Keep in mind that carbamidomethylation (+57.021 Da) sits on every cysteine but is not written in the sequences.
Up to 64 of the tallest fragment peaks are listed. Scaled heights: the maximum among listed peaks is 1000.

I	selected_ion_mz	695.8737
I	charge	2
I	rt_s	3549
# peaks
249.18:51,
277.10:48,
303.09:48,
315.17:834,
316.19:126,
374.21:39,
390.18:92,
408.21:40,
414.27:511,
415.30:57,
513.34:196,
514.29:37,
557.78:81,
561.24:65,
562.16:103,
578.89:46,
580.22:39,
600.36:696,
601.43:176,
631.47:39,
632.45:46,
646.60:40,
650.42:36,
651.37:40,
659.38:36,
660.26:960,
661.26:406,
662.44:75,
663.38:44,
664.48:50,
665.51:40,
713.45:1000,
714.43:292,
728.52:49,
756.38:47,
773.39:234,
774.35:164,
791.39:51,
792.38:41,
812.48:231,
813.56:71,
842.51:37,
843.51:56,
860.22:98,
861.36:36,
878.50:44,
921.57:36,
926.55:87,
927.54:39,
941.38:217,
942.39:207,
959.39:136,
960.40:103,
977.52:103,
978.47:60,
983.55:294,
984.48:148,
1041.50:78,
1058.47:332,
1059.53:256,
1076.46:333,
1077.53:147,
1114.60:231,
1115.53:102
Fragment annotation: y3 315.17; y4 414.27; y5 513.34; y6 600.36; y7 713.45; y8 812.48; y9 926.55; y10 983.55; y11 1114.60; y11^2 557.78; y12^2 631.47; b2 277.10; b3 408.21; b7 791.39; b8 878.50; b9 977.52; b10 1076.46; b3-H2O 390.18; b5-H2O 561.24; b5-NH3 562.16; b6-H2O 660.26; b7-H2O 773.39; b9-H2O 959.39; b10-H2O 1058.47; a2 249.18; y4 13C 415.30; y5 13C 514.29; y6 13C 601.43; b6-H2O 13C 661.26; y7 13C 714.43; y8 13C 813.56; y9 13C 927.54; b9 13C 978.47; y10 13C 984.48; b10 13C 1077.53; y11 13C 1115.53
Putative IDs:
#1 EFMGNVLSVVPAK - 0.99
Theoretical neutral mass: 1389.7326 Da
Precursor error: +0.2 ppm
Explained intensity: 80%
Precursor neutral mass: 1389.733 Da

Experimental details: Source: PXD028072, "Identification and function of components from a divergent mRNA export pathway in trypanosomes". The origin of the sample is Trypanosoma cruzi Dm28c. Conditions of this sample: strain: Dm28c; treatment: pull-down bait TcSub2. For digestion, trypsin was used. Spectra from LTQ Orbitrap XL ETD. Fragments were measured at unit resolution, so match them within 0.5 m/z.